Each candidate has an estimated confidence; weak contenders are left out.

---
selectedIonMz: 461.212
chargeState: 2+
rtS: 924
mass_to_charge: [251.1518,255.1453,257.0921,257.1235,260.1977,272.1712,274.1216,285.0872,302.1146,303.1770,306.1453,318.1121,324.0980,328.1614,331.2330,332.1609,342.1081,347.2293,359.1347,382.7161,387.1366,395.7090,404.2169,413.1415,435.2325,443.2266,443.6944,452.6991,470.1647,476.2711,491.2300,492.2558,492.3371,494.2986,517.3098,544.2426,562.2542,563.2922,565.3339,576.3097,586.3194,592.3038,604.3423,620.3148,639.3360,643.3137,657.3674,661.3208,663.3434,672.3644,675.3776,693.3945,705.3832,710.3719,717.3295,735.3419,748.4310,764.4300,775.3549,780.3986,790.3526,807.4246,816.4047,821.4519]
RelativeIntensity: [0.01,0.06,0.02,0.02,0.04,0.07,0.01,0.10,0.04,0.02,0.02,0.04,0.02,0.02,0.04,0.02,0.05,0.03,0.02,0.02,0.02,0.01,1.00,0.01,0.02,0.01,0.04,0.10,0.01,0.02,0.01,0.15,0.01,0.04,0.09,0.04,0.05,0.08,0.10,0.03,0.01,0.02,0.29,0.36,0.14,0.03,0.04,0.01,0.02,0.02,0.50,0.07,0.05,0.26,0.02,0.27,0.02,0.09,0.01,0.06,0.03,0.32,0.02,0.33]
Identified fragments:
255.1453 → y2-NH3
272.1712 → y2
274.1216 → a2
302.1146 → b2
359.1347 → b3
435.2325 → y3
452.6991 → prec-NH3++
492.2558 → y4
563.2922 → y5
620.3148 → y6
717.3295 → y7-H2O
735.3419 → y7
Call: WDGAGYPR
Posterior probability: 90%
PTMs: none
Calculated monoisotopic mass: 920.4141 Da
Matched intensity: 22%
Bond coverage: 6 of 7
Species: Myxococcus xanthus
Residues whose order the peaks leave open: P7-R8
Probable second peptide in the scan: DMASLTQR [z=2] - y2 303.1770, b3 318.1121, y4 517.3098, y5 604.3423, y6 675.3776

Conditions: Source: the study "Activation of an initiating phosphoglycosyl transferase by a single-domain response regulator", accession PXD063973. The sample material stems from Myxococcus xanthus DK 1622. Cells grown exponentially in 1% CTT broth; whole-cell SLS lysis, trypsin digest and DIA, or biotin labelling, streptavidin pull-down and on-bead digest with DDA; nanoLC C18, Orbitrap Exploris 480, HCD. Sample conditions: strain: DK1622 background; material: cells. Digest: trypsin. Spectra from Orbitrap Exploris 480, fragmentation method HCD.